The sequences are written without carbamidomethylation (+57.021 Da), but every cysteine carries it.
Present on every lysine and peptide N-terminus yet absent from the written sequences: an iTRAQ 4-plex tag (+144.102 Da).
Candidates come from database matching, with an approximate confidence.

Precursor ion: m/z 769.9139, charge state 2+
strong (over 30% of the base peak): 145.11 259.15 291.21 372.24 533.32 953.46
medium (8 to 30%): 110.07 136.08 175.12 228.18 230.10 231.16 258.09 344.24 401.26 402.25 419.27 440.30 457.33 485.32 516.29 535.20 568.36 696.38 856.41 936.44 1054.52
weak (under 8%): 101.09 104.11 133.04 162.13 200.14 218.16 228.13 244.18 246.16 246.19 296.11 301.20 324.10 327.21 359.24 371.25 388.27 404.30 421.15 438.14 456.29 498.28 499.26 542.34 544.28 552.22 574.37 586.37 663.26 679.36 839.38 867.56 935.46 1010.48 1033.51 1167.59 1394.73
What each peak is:
291.21  y1 +K
419.27  y2 +Q
533.32  y3 +N
696.38  y4 +Y
856.41  y5 +C
953.46  y6 +P
1054.52  y7 +T
1167.59  y8 +L
259.15  b1 +N
372.24  b2 +L
485.32  b3 +L
586.37  b4 +T
401.26  y2-H2O
402.25  y2-NH3
516.29  y3-NH3
679.36  y4-NH3
839.38  y5-NH3
936.44  y6-NH3
568.36  b4-H2O
231.16  a1
344.24  a2
457.33  a3
230.10  PC-CO internal
258.09  PC internal
296.11  CY-CO internal
324.10  CY internal
421.15  PCY internal
438.14  CYN internal
535.20  PCYN internal
663.26  PCYNQ internal
133.04  imm. C(cam)
136.08  imm. Y
145.11  intact tag
Putative peptide: NLLTPCYNQK [99%]
Modified residues: only the fixed ones
Precursor mass error: -2.2 ppm
Share of listed intensity explained: 82%
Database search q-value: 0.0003
Taxon: Mus musculus
Precursor neutral mass: 1537.813 Da
Residues whose order the peaks leave open: none

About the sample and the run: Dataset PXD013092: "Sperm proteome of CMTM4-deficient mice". Species of origin: Mus musculus. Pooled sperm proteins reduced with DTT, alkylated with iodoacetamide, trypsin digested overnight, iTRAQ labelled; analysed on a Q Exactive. Experimental condition: material: sperm; itraq mix: Cmtm4 knockout and wild type. Protease for the digest: trypsin. Data were collected on Q Exactive.